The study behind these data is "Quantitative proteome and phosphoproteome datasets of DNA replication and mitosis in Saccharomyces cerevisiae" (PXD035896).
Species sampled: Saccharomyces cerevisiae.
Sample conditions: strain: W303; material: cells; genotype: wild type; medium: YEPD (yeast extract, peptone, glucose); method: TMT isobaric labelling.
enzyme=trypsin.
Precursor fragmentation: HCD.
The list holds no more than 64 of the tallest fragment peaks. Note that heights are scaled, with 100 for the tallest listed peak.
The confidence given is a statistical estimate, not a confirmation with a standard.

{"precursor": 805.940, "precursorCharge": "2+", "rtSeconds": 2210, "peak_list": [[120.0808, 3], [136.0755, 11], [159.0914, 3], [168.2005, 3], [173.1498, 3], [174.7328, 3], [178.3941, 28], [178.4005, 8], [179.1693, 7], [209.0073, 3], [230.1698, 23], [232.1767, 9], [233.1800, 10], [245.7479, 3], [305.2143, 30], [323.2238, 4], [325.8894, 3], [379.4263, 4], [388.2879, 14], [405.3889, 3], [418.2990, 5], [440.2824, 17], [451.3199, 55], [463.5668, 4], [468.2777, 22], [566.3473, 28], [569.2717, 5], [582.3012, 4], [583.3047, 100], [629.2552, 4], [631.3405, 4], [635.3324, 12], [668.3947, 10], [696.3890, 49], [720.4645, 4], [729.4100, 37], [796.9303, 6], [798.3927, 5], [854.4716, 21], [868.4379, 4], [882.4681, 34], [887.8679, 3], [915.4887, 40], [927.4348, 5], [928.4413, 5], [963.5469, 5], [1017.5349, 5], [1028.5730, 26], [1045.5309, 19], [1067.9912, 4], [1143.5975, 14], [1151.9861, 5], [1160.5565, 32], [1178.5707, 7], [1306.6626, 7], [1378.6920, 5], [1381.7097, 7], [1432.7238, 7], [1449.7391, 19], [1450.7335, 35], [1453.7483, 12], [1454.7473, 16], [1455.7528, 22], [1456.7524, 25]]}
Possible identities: {"[TMTpro]-YDIWYDK[TMTpro]": 0.99}
Modified residues: a TMTpro tag on the N-terminus and a TMTpro tag on K7
Intensity explained: 60%
Backbone bonds with an ion: 6 of 6
Residues whose order the peaks leave open: none
Peak annotations: 136.0755 Y immonium, 159.0914 W immonium, 305.2143 whole tag, 440.2824 a1, 451.3199 y1, 468.2777 b1, 566.3473 y2, 583.3047 b2, 668.3947 a3, 696.3890 b3, 729.4100 y3, 796.9303 parent-H2O++, 854.4716 a4, 882.4681 b4, 915.4887 y4, 1017.5349 a5, 1028.5730 y5, 1045.5309 b5, 1143.5975 y6, 1160.5565 b6